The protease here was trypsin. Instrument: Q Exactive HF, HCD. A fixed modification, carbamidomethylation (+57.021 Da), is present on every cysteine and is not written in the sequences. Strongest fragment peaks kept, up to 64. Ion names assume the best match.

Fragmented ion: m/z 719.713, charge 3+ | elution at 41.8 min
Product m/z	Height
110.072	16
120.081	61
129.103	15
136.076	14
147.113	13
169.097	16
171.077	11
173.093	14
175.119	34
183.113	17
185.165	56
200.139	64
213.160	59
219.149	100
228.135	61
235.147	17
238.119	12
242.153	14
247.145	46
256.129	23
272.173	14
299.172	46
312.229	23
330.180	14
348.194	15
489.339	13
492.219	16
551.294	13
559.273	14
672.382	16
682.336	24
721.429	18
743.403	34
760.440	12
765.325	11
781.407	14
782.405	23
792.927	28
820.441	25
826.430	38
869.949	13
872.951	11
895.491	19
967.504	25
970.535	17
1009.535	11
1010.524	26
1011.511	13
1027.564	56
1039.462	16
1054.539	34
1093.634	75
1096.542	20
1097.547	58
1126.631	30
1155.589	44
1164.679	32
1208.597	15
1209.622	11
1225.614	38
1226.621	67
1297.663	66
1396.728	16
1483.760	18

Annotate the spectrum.
147.113,y1
489.339,y4
820.441,y7
967.504,y8
1054.539,y9
1155.589,y10
1226.621,y11
1297.663,y12
1396.728,y13
1483.760,y14
826.430,y16(2+)
869.949,y17(2+)
247.145,b2
348.194,b3
129.103,y1-H2O
330.180,b3-H2O
219.149,a2
238.119,internal ASP-H2O
256.129,internal ASP
120.081,F immonium

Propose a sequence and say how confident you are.
VFTASPASVAATSFSEDTLKK (secure, 99%)

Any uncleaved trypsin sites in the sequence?
Yes; the enzyme missed 1, after K20.

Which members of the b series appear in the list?
b2 and b3.